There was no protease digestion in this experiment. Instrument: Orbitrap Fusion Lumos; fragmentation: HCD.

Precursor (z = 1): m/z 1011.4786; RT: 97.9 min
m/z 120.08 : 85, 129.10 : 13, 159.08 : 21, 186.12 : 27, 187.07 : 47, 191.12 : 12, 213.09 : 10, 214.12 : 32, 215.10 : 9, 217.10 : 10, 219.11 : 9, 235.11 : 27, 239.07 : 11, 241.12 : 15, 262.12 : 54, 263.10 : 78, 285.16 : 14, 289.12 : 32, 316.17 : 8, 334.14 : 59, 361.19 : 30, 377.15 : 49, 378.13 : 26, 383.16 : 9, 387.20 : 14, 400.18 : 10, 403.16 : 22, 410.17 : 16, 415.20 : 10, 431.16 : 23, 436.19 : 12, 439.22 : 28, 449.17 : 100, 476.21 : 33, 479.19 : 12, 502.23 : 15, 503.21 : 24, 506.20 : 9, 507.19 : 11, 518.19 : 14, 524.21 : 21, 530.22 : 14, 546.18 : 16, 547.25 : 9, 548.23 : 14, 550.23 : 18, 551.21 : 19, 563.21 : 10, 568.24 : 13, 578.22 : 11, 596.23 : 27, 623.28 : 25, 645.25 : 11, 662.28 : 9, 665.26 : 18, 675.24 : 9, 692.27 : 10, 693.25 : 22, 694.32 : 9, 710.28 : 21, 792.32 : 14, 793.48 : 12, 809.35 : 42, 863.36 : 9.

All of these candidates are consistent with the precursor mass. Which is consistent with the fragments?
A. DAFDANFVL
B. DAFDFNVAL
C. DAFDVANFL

Candidate B. Matched b and y ions by option: 3 for A, 6 for B and 4 for C.

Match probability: 99%
Assigned peaks: imm F = 120.08, a2 = 159.08, b2 = 187.07, internal NVA = 285.16, b3 = 334.14, internal FNV = 361.19, internal DFN = 377.15, internal FDF = 410.17, b4-H2O = 431.16, b4 = 449.17, internal DFNV = 476.21, internal FDFN = 524.21, a5 = 568.24, b5-H2O = 578.22, b5 = 596.23, b6-H2O = 692.27, b6-NH3 = 693.25, b6 = 710.28, b7-NH3 = 792.32, b7 = 809.35, b8-NH3 = 863.36